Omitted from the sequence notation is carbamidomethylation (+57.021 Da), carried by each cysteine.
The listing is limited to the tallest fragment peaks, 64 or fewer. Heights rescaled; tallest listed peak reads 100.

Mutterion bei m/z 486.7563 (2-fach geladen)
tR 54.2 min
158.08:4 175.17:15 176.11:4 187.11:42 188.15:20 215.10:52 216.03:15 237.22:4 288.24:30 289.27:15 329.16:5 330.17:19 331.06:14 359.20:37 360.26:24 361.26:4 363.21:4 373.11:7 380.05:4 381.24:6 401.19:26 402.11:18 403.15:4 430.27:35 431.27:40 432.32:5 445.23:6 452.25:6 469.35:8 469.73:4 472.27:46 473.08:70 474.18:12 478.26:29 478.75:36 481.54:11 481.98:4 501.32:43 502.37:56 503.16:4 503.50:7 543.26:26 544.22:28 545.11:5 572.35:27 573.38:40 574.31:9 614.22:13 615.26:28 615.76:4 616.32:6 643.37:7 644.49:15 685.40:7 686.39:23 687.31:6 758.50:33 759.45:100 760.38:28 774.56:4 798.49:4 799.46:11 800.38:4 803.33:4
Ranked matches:
  DVDAAAAALR - 0.99
Modified residues: none | Elemental formula: C40H69N13O15 | Theoretical neutral mass: 971.5036 Da | Precursor mass error: -5.7 ppm | Matched intensity: 39% | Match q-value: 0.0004 | Species: Prymnesium parvum | Order taken from the database: D1-V2
Labelled peaks: {"158.08": "y1-NH3", "175.17": "y1", "187.11": "a2", "215.10": "b2", "288.24": "y2", "330.17": "b3", "359.20": "y3", "373.11": "a4", "401.19": "b4", "430.27": "y4", "472.27": "b5", "501.32": "y5", "543.26": "b6", "572.35": "y6", "614.22": "b7", "643.37": "y7", "685.40": "b8", "758.50": "y8", "798.49": "b9"}

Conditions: Material from Prymnesium parvum was analysed. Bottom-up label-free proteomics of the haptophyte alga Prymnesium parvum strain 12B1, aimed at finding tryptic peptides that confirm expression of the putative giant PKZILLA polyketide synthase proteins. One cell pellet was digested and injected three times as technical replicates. The sample: strain: 12B1; material: lyophilized cell pellet; extract: tryptic peptides (urea/SDS lysate). Proteolysis was carried out with trypsin. The peptide ions were fragmented by CID; the mass spectrometer was Orbitrap Fusion. Low-resolution MS/MS; allow 0.5 m/z on fragment masses.